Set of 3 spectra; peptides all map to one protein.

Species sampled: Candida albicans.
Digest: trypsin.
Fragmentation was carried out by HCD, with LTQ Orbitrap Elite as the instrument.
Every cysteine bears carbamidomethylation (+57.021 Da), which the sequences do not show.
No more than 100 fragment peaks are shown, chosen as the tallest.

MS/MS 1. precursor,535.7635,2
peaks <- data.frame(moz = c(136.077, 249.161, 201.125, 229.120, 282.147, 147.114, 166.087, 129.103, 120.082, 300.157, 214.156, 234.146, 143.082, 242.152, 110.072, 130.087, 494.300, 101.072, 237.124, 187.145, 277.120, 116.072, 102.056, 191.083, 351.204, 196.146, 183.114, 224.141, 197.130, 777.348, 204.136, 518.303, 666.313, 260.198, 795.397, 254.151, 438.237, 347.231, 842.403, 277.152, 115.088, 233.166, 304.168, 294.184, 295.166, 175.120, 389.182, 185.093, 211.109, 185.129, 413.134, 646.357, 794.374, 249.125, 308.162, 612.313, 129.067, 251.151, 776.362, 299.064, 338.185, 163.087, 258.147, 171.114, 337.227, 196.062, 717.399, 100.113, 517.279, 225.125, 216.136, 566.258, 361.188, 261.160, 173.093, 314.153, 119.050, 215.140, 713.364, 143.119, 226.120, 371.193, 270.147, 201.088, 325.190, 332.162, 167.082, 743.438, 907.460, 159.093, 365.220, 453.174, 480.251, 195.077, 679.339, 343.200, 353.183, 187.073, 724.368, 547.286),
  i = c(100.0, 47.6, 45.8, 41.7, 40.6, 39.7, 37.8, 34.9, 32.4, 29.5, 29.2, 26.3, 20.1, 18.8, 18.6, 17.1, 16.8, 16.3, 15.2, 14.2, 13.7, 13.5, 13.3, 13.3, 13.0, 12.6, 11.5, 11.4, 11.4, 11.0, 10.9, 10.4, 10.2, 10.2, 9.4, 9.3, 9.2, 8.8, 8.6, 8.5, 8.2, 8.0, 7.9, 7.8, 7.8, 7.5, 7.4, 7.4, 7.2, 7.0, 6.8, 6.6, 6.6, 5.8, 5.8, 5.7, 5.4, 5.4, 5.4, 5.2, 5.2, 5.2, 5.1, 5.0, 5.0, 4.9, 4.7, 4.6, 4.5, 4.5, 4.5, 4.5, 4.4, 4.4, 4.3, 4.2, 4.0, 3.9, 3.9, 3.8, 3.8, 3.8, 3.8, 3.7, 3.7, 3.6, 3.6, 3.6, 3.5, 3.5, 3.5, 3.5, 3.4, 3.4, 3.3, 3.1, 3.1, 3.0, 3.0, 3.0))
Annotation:
* 136.077 = Imm-Y
* 249.161 = a2
* 147.114 = y1
* 129.103 = y1-H2O
* 120.082 = Imm-F
* 130.087 = y1-NH3
* 101.072 = Imm-Q
* 102.056 = Imm-E
* 777.348 = b7
* 666.313 = y6
* 294.184 = y2
* 389.182 = y7-NH3(2+)
* 794.374 = y7
* 776.362 = y7-H2O
* 907.460 = y8
* 365.220 = y3
* 480.251 = y4
Peptide matches:
1. YLQGEDAFK [0.99]

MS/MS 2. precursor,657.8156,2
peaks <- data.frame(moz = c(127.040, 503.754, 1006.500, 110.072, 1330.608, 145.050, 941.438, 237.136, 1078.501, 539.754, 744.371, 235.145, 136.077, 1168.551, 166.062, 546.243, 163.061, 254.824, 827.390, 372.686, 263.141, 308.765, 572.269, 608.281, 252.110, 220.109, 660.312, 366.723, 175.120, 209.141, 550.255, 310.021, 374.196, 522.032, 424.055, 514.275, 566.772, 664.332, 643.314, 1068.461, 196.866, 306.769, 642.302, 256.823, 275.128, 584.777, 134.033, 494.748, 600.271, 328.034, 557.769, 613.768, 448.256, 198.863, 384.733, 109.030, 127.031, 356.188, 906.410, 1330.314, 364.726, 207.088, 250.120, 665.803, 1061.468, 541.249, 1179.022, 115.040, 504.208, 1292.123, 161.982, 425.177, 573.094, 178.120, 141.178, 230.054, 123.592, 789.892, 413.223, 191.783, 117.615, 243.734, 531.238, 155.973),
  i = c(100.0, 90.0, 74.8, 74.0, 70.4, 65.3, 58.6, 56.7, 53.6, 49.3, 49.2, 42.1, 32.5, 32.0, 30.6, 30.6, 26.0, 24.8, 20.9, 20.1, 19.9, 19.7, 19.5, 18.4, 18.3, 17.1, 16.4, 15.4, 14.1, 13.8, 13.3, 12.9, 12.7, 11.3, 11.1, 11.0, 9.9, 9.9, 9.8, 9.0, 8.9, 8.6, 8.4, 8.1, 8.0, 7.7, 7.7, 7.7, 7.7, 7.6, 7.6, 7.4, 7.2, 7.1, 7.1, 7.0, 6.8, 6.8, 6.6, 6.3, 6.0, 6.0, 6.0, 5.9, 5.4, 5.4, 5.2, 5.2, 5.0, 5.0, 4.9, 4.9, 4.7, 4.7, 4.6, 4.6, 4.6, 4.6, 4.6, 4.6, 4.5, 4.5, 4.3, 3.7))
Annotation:
* 110.072 = Imm-H
* 941.438 = y8
* 237.136 = b2
* 1078.501 = y9
* 539.754 = y9(2+)
* 136.077 = Imm-Y
* 827.390 = y7
* 608.281 = y10(2+)
* 175.120 = y1
* 209.141 = a2
* 374.196 = b3
* 664.332 = y6
* 448.256 = y4
* 356.188 = b3-H2O
* 1061.468 = y9-NH3
* 531.238 = y9-NH3(2+)
Peptide matches:
1. VHHNYSETTAR [0.99]

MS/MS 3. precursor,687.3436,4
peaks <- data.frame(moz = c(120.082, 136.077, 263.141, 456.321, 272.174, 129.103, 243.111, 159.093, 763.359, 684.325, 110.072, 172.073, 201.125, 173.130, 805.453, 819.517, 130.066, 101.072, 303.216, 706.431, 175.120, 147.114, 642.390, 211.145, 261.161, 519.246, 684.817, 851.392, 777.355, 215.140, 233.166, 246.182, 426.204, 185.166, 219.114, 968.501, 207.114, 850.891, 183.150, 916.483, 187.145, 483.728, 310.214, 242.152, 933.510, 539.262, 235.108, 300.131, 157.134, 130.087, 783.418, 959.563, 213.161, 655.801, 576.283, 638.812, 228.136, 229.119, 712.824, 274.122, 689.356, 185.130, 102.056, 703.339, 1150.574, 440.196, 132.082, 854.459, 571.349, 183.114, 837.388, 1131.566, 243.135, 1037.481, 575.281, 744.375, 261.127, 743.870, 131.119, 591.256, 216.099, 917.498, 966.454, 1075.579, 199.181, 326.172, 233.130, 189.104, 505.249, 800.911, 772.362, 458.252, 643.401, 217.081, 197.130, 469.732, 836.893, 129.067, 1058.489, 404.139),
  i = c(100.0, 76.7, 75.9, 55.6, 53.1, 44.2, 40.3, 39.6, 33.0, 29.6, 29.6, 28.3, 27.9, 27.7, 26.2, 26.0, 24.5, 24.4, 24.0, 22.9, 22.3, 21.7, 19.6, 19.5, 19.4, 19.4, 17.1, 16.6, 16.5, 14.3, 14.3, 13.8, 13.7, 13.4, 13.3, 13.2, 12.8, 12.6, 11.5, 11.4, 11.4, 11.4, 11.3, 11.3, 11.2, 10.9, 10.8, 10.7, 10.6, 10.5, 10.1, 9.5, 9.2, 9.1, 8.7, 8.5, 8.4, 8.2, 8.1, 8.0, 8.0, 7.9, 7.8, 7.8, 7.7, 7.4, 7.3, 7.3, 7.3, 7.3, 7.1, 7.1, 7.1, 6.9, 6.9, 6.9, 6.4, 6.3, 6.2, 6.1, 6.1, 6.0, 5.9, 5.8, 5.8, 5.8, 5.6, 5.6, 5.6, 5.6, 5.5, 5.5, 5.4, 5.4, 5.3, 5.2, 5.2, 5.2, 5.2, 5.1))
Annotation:
* 120.082 = Imm-F
* 136.077 = Imm-Y
* 456.321 = y4
* 129.103 = y1-H2O
* 159.093 = Imm-W
* 684.325 = b13(2+)
* 110.072 = Imm-H
* 201.125 = b2
* 173.130 = a2
* 805.453 = y7
* 101.072 = Imm-Q
* 147.114 = y1
* 642.390 = y6
* 519.246 = b10(2+)
* 851.392 = b15(2+) iso1
* 777.355 = b14(2+)
* 246.182 = y2
* 850.891 = b15(2+)
* 916.483 = y8-NH3
* 483.728 = b9(2+)
* 310.214 = PLV internal
* 933.510 = y8
* 130.087 = y1-NH3
* 655.801 = b12(2+)
* 102.056 = Imm-E
* 1150.574 = b11
* 571.349 = y5
* 183.114 = b2-H2O
* 1037.481 = b10
* 744.375 = a7
* 966.454 = b9
* 326.172 = DPL internal
* 772.362 = b7
* 458.252 = y8-H2O(2+)
* 404.139 = CGW internal
Peptide matches:
1. TVAYHEAGHAICGWFLQYADPLVK [0.99]

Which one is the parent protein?
AAA family ATPase (AFG3, Q5AJC2).

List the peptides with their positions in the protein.
TVAYHEAGHAICGWFLQYADPLVK (569-592), VHHNYSETTAR (687-697), YLQGEDAFK (762-770).

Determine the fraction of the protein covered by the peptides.
The peptides include 44 of the 795 residues of the protein (6%).